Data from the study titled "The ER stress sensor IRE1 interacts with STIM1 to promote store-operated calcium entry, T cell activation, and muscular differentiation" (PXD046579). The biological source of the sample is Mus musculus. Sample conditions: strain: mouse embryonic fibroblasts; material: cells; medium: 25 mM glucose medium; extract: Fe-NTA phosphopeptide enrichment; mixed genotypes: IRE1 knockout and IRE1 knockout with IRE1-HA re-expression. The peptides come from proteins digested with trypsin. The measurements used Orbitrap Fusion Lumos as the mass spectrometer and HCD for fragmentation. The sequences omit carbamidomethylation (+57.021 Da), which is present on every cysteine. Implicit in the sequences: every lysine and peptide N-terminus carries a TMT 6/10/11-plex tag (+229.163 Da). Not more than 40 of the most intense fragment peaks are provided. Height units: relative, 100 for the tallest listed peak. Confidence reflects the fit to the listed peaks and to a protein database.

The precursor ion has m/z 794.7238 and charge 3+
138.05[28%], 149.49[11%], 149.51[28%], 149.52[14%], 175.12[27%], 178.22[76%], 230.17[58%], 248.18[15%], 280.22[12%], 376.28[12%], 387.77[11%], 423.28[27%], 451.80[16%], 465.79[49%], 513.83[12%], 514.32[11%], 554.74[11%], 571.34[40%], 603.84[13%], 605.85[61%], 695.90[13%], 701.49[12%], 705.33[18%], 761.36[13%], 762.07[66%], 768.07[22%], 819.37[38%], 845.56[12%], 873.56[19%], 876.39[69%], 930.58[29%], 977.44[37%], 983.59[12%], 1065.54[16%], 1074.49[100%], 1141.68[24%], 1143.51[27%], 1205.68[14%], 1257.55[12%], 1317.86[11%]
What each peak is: [(175.12, "y1 +R"), (705.33, "y9"), (819.37, "y11 +GG"), (876.39, "y12 +G"), (977.44, "y13 +T"), (1074.49, "y14 +P"), (873.56, "b4"), (930.58, "b5 +G"), (465.79, "b5++"), (514.32, "b6++ +P"), (1141.68, "b7 +N"), (571.34, "b7++"), (1143.51, "y15-H3PO4"), (1257.55, "y16-H3PO4"), (605.85, "b8-H3PO4++"), (845.56, "a4"), (762.07, "p-H3PO4+++"), (230.17, "whole tag")]
Proposed peptide: KQSAGPNS(ph)PTGGGGGGGSGGTR [90%]
Monoisotopic mass: 2381.1491 Da
Intensity explained: 64%
Cleavages seen: 10 of 21
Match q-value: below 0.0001
Observed mass: 2381.150 Da